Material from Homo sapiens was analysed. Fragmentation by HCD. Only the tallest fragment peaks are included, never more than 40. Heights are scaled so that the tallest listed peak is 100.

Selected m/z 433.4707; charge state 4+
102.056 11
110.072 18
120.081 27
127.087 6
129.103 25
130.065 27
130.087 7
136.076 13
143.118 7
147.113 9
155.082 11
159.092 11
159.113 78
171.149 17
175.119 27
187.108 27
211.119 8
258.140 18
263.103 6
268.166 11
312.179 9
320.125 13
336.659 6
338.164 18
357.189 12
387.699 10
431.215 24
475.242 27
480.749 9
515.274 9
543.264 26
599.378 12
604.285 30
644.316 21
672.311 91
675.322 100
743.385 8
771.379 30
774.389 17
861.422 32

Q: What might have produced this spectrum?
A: AREWEVVSVAEYHR (0.99)

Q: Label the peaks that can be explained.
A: 175.119 is y1+; 312.179 is y2+; 475.242 is y3+; 604.285 is y4+; 675.322 is y5+; 338.164 is y5++; 774.389 is y6+; 387.699 is y6++; 861.422 is y7+; 431.215 is y7++; 480.749 is y8++; 357.189 is b3+; 543.264 is b4+; 672.311 is b5+; 336.659 is b5++; 771.379 is b6+; 211.119 is b2-NH3+; 515.274 is a4+; 644.316 is a5+; 743.385 is a6+; 159.113 is internal VS-CO; 187.108 is internal VS; 102.056 is E immonium; 110.072 is H immonium; 136.076 is Y immonium; 159.092 is W immonium